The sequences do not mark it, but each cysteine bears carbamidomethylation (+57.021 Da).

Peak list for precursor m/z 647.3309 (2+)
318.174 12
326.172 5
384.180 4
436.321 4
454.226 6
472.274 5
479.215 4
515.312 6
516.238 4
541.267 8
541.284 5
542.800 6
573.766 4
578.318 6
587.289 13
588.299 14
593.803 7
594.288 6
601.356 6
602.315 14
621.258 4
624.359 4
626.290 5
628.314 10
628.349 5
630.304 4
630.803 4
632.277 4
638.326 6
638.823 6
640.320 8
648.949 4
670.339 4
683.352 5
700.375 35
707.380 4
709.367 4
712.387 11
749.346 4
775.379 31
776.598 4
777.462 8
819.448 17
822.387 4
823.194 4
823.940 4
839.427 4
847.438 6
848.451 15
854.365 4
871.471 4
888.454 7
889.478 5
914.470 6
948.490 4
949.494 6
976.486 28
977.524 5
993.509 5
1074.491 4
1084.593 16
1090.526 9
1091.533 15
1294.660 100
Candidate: no peptide assigned
Neutral mass: 1292.647 Da

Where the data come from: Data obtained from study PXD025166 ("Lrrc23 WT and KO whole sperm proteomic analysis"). The sample derives from Mus musculus. Sample details: material: sperm; genotype: wild type; extract: urea lysate, trypsin digest. Protein digestion was performed with trypsin. The mass spectrometer used for acquisition was timsTOF Pro.